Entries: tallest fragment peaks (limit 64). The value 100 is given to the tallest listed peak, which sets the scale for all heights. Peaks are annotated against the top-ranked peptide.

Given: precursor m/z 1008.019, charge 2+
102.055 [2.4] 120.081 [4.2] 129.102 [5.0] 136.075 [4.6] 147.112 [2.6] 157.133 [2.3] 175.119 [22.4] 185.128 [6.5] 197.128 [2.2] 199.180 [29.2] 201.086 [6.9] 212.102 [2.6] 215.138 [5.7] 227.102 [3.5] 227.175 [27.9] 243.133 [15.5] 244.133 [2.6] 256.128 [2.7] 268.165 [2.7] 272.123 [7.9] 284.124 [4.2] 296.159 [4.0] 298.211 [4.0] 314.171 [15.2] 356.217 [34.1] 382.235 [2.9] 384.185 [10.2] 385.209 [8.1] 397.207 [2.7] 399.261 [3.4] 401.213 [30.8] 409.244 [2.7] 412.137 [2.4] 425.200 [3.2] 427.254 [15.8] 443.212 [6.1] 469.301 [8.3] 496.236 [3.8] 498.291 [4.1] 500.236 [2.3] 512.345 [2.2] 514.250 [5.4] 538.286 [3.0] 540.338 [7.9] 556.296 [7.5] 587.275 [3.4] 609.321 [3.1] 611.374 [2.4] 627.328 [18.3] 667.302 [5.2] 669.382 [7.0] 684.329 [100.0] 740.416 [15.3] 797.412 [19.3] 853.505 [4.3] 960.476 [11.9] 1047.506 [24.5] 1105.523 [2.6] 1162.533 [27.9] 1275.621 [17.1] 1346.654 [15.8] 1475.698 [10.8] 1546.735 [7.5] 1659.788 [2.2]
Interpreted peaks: {"175.119": "y1 +R", "401.213": "y3 +PE", "587.275": "y4 +E[Carbamidomethyl]", "684.329": "y5 +P", "797.412": "y6 +I", "960.476": "y7 +Y", "1047.506": "y8 +S", "1162.533": "y9 +D", "1275.621": "y10 +L", "1346.654": "y11 +A", "1475.698": "y12 +E", "1546.735": "y13 +A", "227.175": "b2 +II", "356.217": "b3 +E", "469.301": "b4 +L", "540.338": "b5 +A", "669.382": "b6 +E", "740.416": "b7 +A", "853.505": "b8 +L", "384.185": "y3-NH3", "667.302": "y5-NH3", "199.180": "a2", "512.345": "a5", "157.133": "internal LA-CO", "185.128": "internal LA", "201.086": "internal AE", "215.138": "internal IE-CO", "227.102": "internal PE", "243.133": "internal IE", "256.128": "internal PE[Carbamidomethyl]-CO", "272.123": "internal AEA", "284.124": "internal PE[Carbamidomethyl]", "296.159": "internal ELA-H2O", "314.171": "internal ELA", "385.209": "internal LAEA", "397.207": "internal IPE[Carbamidomethyl]", "427.254": "internal IELA", "443.212": "internal ELAE", "102.055": "immonium E", "136.075": "immonium Y"}
Suggested sequence: IIELAEALDSYIPE[Carbamidomethyl]PER
Probability: 90%
Molecular formula: C90H143N21O31
Intensity explained: 85%
Backbone bonds with an ion: 14 of 16
Measured neutral mass: 2014.023 Da
Order not shown by the fragments: P15-E16

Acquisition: Protease used: trypsin. Note that the data were acquired on Q Exactive HF with HCD fragmentation.